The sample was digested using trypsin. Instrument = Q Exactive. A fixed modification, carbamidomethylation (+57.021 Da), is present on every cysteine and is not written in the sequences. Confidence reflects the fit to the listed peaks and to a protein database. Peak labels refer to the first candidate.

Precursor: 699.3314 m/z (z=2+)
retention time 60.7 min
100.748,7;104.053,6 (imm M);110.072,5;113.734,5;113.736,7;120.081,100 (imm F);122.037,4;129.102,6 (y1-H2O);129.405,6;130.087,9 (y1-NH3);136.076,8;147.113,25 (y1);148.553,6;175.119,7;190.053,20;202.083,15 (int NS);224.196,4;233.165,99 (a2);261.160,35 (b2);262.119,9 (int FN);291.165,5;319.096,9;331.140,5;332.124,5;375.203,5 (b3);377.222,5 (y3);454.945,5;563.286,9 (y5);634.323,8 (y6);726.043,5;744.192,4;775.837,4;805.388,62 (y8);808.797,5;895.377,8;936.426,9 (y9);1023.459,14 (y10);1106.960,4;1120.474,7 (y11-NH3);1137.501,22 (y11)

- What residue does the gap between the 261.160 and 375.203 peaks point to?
  The gap amounts to 114.043; the matching residue is asparagine (N) at residue mass 114.043.

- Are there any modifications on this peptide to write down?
  None.

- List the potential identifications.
  LFNSMGNAGEMVK
Probability: 0.99

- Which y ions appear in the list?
  y1, y3, y5, y6, y8, y9, y10 and y11.